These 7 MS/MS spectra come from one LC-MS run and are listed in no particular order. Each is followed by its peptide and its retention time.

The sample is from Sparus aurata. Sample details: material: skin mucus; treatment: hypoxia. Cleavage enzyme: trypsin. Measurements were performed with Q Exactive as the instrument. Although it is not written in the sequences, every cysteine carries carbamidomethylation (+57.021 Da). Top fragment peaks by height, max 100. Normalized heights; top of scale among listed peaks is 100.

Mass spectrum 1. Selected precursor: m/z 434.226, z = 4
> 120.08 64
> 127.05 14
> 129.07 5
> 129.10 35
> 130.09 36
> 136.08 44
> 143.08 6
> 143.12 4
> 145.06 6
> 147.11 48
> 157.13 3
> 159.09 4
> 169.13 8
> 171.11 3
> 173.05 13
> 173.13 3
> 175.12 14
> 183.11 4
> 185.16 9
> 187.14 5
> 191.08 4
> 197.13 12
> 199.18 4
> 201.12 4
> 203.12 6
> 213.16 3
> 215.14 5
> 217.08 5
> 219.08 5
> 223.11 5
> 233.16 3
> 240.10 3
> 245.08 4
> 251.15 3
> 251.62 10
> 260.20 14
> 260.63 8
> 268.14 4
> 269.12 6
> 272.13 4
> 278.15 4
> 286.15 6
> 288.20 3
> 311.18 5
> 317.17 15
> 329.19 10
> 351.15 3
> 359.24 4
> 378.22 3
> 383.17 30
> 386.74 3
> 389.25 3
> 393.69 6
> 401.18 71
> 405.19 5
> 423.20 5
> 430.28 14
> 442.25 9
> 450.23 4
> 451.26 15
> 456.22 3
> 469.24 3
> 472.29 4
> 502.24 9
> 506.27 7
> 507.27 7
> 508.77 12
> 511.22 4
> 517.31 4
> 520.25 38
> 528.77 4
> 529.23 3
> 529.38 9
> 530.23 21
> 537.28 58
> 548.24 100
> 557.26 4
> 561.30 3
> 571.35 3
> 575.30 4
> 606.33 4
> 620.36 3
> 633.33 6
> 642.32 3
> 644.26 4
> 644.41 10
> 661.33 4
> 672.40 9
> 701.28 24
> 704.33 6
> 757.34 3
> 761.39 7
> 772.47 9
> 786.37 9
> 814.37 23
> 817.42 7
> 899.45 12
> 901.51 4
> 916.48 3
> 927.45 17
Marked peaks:
- immonium F, 120.08
- y1-H2O, 129.10
- y1-NH3, 130.09
- int LG-CO, 143.12
- int GD-CO, 145.06
- y1, 147.11
- int LG, 171.11
- int GD, 173.05
- y3 2+, 187.14
- int DE-CO, 217.08
- int DE, 245.08
- y2, 260.20
- b2-H2O, 268.14
- b2-NH3, 269.12
- int RD, 272.13
- b2, 286.15
- y6-NH3 2+, 378.22
- b3-H2O, 383.17
- y6 2+, 386.74
- b3, 401.18
- y7-H2O 2+, 442.25
- y7 2+, 451.26
- y8 2+, 508.77
- a4, 520.25
- y9-NH3 2+, 528.77
- int EQDR, 529.23
- y4, 529.38
- b4-H2O, 530.23
- y9 2+, 537.28
- b4, 548.24
- a5, 633.33
- y5, 644.41
- b5, 661.33
- y6, 772.47
- y7, 901.51
Match: ERDFLGDEQDRIIK
How sure: very strong, 99%
Elution time: 70.6 minutes

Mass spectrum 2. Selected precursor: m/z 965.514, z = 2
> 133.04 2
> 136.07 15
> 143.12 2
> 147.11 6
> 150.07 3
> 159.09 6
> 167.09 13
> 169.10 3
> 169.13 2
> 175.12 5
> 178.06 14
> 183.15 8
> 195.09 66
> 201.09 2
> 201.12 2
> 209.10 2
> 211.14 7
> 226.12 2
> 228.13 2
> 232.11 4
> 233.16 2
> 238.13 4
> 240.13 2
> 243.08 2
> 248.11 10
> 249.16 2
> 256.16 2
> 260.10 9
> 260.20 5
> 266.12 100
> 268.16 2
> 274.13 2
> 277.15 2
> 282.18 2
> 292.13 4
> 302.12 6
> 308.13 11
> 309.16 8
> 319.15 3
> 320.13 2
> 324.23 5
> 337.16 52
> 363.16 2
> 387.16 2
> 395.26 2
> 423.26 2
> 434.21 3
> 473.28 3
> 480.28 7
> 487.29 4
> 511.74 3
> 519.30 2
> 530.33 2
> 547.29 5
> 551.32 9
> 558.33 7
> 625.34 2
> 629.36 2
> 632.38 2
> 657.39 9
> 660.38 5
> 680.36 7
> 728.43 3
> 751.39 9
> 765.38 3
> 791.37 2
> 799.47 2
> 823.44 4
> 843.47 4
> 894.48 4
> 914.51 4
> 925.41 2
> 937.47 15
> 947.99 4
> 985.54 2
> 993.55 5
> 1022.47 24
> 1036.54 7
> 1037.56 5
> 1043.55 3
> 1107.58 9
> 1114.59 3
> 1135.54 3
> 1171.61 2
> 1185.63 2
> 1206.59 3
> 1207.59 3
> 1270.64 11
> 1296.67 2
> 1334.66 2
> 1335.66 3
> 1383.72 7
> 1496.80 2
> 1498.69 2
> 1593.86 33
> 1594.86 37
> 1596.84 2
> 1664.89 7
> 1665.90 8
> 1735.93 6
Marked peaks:
- immonium Y, 136.07
- y1, 147.11
- immonium W, 159.09
- a2, 167.09
- int AP, 169.10
- int PI-CO, 183.15
- b2, 195.09
- int AE, 201.09
- int HA, 209.10
- int PI, 211.14
- a3, 238.13
- int AAP, 240.13
- b3-H2O, 248.11
- int LY-CO, 249.16
- y2, 260.20
- b3, 266.12
- int LY, 277.15
- int API, 282.18
- int AGY, 292.13
- a4, 309.16
- b4-H2O, 319.15
- int PIL, 324.23
- b4, 337.16
- int WAE, 387.16
- int APIL, 395.26
- y3, 423.26
- b5, 434.21
- y4, 480.28
- int PILY, 487.29
- a6, 519.30
- b6, 547.29
- y5, 551.32
- int PILYA, 558.33
- a7, 632.38
- int PILYAV, 657.39
- b7, 660.38
- y6, 680.36
- y7, 751.39
- b8, 823.44
- b9, 894.48
- y8, 937.47
- b10, 993.55
- y9, 1036.54
- y10, 1107.58
- y11, 1270.64
- y12, 1383.72
- y13, 1496.80
- y14, 1593.86
- y14 isotope, 1594.86
- y15, 1664.89
- y15 isotope, 1665.90
- y16, 1735.93
Match: GHAAPILYAVWAEAGYLK
How sure: very strong, 99%
Apparently also in the isolation window: VCVGGPSYIHLLVYQALPCYEGQLR (3+), giving y1 175.12, b2 260.10, y4 473.28, y6 765.38, y7 925.41, y8 1022.47, y9 1135.54, y10 1206.59, b12 1296.67
Elution time: 145.6 minutes

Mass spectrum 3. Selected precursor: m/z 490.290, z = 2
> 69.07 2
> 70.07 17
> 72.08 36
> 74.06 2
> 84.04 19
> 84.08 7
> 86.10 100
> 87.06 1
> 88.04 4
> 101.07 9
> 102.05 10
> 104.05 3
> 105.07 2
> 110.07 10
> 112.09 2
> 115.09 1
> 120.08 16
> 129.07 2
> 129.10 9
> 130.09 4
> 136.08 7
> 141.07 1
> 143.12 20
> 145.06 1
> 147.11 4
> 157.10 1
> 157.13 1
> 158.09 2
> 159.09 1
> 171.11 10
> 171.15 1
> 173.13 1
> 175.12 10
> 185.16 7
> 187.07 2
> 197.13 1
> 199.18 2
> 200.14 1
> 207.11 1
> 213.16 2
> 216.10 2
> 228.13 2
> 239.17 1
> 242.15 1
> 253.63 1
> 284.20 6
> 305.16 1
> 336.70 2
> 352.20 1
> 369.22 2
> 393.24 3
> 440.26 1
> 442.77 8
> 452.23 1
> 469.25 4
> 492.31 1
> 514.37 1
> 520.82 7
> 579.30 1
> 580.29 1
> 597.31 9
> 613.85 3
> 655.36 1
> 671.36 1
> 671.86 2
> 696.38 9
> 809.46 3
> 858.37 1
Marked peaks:
- immonium V, 72.08
- immonium Q-NH3, 84.04
- immonium L/I, 86.10
- immonium Q, 101.07
- immonium R-NH3, 112.09
- immonium F, 120.08
- a2, 143.12
- y1-NH3, 158.09
- b2, 171.11
- y1, 175.12
- int LV-CO, 185.16
- int VQ-CO, 200.14
- int LV, 213.16
- int VQ, 228.13
- b3, 284.20
- y2-NH3, 305.16
- y3-NH3, 452.23
- y3, 469.25
- y4-H2O, 579.30
- y4-NH3, 580.29
- y4, 597.31
- y5, 696.38
- y6, 809.46
Match: GLLVQFFR
How sure: very strong, 99%
Elution time: 132.9 minutes

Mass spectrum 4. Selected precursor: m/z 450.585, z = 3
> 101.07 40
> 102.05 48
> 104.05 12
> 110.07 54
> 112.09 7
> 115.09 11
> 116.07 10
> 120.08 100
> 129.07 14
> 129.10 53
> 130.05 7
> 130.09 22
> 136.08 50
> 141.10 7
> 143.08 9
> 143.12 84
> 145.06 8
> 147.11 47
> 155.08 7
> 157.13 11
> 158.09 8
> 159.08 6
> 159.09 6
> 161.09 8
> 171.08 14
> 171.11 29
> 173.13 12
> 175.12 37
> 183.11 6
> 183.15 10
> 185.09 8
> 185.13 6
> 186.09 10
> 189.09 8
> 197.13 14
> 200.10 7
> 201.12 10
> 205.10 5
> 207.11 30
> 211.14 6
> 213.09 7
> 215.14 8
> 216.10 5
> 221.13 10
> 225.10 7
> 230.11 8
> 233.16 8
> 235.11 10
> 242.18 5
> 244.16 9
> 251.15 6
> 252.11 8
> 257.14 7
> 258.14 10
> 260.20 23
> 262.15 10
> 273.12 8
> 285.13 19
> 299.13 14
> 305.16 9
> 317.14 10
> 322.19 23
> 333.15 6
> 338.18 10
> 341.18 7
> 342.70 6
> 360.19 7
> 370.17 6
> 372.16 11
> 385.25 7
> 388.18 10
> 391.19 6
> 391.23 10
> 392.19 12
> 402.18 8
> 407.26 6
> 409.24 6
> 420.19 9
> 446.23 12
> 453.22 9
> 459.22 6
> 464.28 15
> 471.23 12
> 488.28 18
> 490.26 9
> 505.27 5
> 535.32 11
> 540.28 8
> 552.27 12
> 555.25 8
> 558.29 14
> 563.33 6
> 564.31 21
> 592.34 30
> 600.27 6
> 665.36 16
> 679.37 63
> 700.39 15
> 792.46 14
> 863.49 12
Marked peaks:
- immonium Q, 101.07
- immonium F, 120.08
- y1-H2O, 129.10
- y1-NH3, 130.09
- a2, 143.12
- y1, 147.11
- b2, 171.11
- int GAG, 186.09
- int SGA, 216.10
- y2-H2O, 242.18
- b3, 258.14
- y2, 260.20
- int SGAG, 273.12
- int STQ-H2O, 299.13
- int STQ, 317.14
- int GAGF, 333.15
- b4-H2O, 341.18
- int STQA, 388.18
- y3, 407.26
- y4, 464.28
- y5, 535.32
- b6-H2O, 540.28
- b6, 558.29
- y6, 592.34
- y7, 679.37
- y8, 792.46
- y9, 863.49
Match: AVSTQALSGAGFLK
How sure: very strong, 99%
Elution time: 86.5 minutes

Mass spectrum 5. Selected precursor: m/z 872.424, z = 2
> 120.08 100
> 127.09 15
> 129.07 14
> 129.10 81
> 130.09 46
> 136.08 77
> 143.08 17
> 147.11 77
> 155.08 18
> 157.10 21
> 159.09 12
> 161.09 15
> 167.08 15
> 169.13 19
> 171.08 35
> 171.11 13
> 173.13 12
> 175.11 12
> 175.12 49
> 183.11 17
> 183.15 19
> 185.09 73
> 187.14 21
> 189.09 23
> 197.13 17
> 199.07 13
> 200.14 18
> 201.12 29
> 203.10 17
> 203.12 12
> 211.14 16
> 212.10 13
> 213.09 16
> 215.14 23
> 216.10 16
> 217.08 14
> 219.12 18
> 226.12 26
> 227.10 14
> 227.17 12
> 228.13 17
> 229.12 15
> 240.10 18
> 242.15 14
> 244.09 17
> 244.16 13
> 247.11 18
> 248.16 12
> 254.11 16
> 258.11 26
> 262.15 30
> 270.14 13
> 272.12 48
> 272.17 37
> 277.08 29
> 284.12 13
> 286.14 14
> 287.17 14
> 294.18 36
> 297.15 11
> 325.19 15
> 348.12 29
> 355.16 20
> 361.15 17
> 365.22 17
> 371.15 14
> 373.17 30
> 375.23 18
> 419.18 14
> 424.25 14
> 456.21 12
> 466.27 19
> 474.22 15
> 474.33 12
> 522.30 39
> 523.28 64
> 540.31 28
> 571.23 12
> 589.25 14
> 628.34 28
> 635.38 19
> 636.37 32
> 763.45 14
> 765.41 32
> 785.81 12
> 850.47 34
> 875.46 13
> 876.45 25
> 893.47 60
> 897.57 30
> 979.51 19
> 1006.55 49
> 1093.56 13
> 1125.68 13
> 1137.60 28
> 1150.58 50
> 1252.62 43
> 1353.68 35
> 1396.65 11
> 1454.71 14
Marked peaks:
- immonium F, 120.08
- y1-H2O, 129.10
- y1-NH3, 130.09
- y1, 147.11
- a2, 161.09
- b2-H2O, 171.08
- b2, 189.09
- b3-H2O, 272.12
- y2, 294.18
- int TDM, 348.12
- y3, 365.22
- b4-H2O, 373.17
- int TTTD, 419.18
- y4, 466.27
- b5-H2O, 474.22
- y5, 523.28
- b6-H2O, 589.25
- y6, 636.37
- y7, 765.41
- y8-H2O, 875.46
- y8-NH3, 876.45
- y8, 893.47
- y9, 1006.55
- y10, 1137.60
- y11, 1252.62
- y12, 1353.68
- y13, 1454.71
Match: STTTTDMIQEIGTAFK
How sure: very strong, 99%
Apparently also in the isolation window: M[+15.9949]VNISEQFGPTDMGNESQIFISR (3+), giving y1 175.12, b2 247.11, y2 262.15, b3 361.15, y3 375.23, y4 522.30, y5 635.38, y6 763.45, y7 850.47, y8 979.51, y9 1093.56, y10 1150.58, y12 1396.65
Elution time: 133.5 minutes

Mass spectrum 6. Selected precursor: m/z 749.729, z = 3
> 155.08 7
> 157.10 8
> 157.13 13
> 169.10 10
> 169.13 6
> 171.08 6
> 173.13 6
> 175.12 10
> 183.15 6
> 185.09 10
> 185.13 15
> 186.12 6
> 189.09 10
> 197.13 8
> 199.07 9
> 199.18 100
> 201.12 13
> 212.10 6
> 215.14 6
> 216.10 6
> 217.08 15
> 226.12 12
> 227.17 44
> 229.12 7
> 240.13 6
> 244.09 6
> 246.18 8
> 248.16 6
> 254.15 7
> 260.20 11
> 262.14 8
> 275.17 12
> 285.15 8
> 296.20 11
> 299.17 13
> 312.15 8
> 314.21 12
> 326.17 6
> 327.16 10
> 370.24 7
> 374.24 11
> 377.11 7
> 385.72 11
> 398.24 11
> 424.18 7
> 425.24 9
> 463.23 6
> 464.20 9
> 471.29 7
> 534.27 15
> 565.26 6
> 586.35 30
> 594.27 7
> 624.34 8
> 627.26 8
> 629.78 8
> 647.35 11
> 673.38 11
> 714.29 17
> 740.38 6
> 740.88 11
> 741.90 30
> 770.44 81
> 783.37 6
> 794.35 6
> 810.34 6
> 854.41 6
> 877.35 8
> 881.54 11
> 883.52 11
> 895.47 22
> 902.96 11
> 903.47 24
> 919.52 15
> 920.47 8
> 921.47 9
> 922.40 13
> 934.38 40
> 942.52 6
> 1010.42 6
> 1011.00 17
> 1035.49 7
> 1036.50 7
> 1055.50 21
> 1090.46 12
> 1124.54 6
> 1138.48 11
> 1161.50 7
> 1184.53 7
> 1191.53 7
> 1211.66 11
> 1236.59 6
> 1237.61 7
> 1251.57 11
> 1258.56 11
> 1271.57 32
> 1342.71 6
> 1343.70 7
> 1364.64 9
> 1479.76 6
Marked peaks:
- a2, 199.18
- b2, 227.17
- y2, 260.20
- b3-H2O, 296.20
- b3, 314.21
- int EPV, 326.17
- int PTQ, 327.16
- y3-H2O, 370.24
- y7 2+, 385.72
- b4-H2O, 425.24
- int PVEH, 463.23
- y4-H2O, 471.29
- y5, 586.35
- int PVEHM, 594.27
- int PSPTQL, 624.34
- y6, 673.38
- y13 2+, 740.38
- y7, 770.44
- y8, 883.52
- y16 2+, 902.96
- y16 2+ isotope, 903.47
- y18 2+, 1011.00
- y11, 1211.66
- b11, 1236.59
- y12, 1342.71
- y12 isotope, 1343.70
- b12, 1364.64
- y13, 1479.76
Match: LLSEPVEHMAEQLPSPTQLK
How sure: very strong, 99%
Apparently also in the isolation window: IANVLYVESPAGVGYSYSDDK (3+), giving b2 185.13, y2 262.14, b3 299.17, b4 398.24, y4 464.20, y5 627.26, y6 714.29, y7 877.35, y8 934.38, y10 1090.46, y11 1161.50, y12 1258.56
Elution time: 113.1 minutes

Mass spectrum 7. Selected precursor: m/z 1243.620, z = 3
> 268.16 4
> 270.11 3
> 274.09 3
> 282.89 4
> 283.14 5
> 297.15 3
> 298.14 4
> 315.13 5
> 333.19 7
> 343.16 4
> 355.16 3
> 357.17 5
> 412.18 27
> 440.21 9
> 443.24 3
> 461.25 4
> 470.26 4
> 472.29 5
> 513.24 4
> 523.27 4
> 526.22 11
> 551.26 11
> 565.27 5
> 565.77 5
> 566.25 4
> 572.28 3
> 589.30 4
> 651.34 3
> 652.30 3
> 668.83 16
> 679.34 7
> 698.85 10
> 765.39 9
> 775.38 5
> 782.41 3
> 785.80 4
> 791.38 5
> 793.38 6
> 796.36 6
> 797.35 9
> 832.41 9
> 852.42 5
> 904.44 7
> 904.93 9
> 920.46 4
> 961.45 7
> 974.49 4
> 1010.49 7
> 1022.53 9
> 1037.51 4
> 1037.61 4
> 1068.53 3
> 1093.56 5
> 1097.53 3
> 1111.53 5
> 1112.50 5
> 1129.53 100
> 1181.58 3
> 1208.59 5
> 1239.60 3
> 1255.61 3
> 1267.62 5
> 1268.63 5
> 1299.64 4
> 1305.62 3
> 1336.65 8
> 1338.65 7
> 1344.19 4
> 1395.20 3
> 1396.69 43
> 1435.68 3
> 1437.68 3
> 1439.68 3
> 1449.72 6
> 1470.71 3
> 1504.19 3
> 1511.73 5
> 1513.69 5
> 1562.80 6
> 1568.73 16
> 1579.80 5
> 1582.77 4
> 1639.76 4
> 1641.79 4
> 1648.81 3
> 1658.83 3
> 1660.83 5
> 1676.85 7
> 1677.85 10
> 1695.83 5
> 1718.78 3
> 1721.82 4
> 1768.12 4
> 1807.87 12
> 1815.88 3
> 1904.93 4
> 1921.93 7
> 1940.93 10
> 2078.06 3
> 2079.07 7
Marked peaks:
- int PGI, 268.16
- int GDP, 270.11
- int NPA, 283.14
- int PAAG, 297.15
- int PAE, 298.14
- int ANE, 315.13
- y2, 333.19
- b4, 343.16
- int PAEG, 355.16
- int NEL, 357.17
- int PAAGD, 412.18
- b5, 440.21
- y3-H2O, 443.24
- y3, 461.25
- int NELL, 470.26
- int PPPCV, 551.26
- y9 2+, 565.27
- y9 2+ isotope, 565.77
- y4-NH3, 572.28
- y4, 589.30
- int PPPCVT, 652.30
- y12 2+, 698.85
- y5, 775.38
- b8, 796.36
- y6, 832.41
- y17 2+, 904.44
- y17 2+ isotope, 904.93
- y7, 961.45
- b10, 1010.49
- b11, 1097.53
- y9-H2O, 1111.53
- y9-NH3, 1112.50
- y9, 1129.53
- b13, 1267.62
- b13 isotope, 1268.63
- y11, 1299.64
- b14, 1338.65
- y12, 1396.69
- b15-NH3, 1435.68
- y13, 1511.73
- y14, 1568.73
- y15, 1639.76
- y17, 1807.87
- b19-NH3, 1904.93
- b19, 1921.93
Match: SSAPPPCVTLSGIANELLNPAAGDPGIPAEGWQQWK
How sure: very strong, 99%
Elution time: 149.4 minutes